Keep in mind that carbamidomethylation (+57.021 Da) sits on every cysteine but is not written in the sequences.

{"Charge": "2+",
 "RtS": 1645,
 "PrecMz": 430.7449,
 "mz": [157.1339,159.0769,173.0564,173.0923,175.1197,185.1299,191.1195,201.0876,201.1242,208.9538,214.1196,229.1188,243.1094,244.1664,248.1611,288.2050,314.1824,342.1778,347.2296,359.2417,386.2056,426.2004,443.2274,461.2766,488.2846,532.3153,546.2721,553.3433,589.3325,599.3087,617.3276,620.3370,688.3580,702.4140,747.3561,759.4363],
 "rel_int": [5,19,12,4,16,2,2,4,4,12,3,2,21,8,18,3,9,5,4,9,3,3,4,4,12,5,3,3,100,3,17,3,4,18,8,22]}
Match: TGIGANVTK [99%]
Calculated monoisotopic mass: 859.4763 Da | Cleavages seen: 7 of 8 | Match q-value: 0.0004 | Precursor neutral mass: 859.475 Da | Residues whose order the peaks leave open: T8-K9
What each peak is:
y_6: 589.3325
y_8: 759.4363
int(GAN): 243.1094
b_2: 159.0769
y_2: 248.1611
y_7: 702.4140
a_3: 244.1664
int(GANV): 342.1778
y_5: 532.3153
y_3: 347.2296
int(VT): 201.1242
y_4: 461.2766
int(NV): 214.1196
int(ANVT): 386.2056

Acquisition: Sample conditions: organism: Thalassiosira pseudonana; strain: CCMP1335; material: whole cells; treatment: cobalt added (no zinc); time: log phase; medium: EDTA-buffered trace metal seawater medium. The protease here was trypsin. For these measurements the instrument was Q Exactive.